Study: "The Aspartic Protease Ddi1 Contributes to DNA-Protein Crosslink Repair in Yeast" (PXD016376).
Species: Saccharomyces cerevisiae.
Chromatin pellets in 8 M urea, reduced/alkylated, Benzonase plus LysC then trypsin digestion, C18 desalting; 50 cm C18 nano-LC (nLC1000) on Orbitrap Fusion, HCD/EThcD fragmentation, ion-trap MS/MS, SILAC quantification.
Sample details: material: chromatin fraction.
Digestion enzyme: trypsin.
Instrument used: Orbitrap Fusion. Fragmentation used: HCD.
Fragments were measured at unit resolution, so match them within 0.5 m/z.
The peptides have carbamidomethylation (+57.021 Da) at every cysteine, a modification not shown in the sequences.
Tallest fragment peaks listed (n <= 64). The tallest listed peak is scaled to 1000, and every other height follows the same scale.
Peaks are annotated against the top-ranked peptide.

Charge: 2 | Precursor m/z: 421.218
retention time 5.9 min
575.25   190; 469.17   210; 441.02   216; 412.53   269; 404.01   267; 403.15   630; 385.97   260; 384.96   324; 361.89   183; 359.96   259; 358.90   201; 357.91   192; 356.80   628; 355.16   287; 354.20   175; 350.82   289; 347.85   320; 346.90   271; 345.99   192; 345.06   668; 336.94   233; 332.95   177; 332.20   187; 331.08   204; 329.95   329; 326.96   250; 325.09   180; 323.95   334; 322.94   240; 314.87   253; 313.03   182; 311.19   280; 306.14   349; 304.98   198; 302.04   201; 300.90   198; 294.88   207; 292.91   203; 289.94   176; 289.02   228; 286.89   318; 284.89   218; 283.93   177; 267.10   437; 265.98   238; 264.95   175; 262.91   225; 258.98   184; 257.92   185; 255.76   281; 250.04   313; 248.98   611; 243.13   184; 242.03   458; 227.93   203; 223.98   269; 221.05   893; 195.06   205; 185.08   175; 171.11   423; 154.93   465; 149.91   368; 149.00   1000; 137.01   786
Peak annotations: y1 +K(+8) 154.93, y2 +S 242.03, y3 +L 355.16, y5 +GY 575.25, y6 2+ +H 356.80, b2 +EH 267.10, b3 +G 323.95, y1-H2O 137.01, b2-H2O 248.98, b4-H2O 469.17
Sequence: EHGYLSK(+8) - 0.99
Monoisotopic mass: 840.4221 Da
Share of listed intensity explained: 23%
Backbone bonds with an ion: 6 of 6
Protein: Uncharacterized protein YGR130C (YGR130C, P53278)
Location: 413-419
Species: Saccharomyces cerevisiae
Observed mass: 840.421 Da